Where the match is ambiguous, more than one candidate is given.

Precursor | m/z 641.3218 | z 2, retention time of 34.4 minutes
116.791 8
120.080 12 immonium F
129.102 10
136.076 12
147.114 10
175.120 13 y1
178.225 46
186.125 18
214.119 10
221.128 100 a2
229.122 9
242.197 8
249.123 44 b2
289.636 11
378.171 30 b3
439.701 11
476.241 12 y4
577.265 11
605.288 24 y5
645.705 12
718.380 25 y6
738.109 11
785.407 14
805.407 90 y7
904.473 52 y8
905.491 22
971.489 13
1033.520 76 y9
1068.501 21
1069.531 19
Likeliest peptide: TFEVSLETAER
Match confidence: 99%
Modified residues: none
Elemental formula: C55H88N14O21
Precursor error: +3.3 ppm
Bonds covered: 7 of 10

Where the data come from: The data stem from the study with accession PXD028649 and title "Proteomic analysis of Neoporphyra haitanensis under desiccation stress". The sample was sourced from Pyropia haitanensis. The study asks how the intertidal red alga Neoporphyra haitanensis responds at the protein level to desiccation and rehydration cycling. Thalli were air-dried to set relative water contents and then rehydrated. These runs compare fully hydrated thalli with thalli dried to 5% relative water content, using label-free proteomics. Recorded for this sample: material: thalli; treatment: hydrated (control). Proteins were subjected to digestion with trypsin. The instrument was Orbitrap Fusion Lumos, and the fragmentation method was HCD.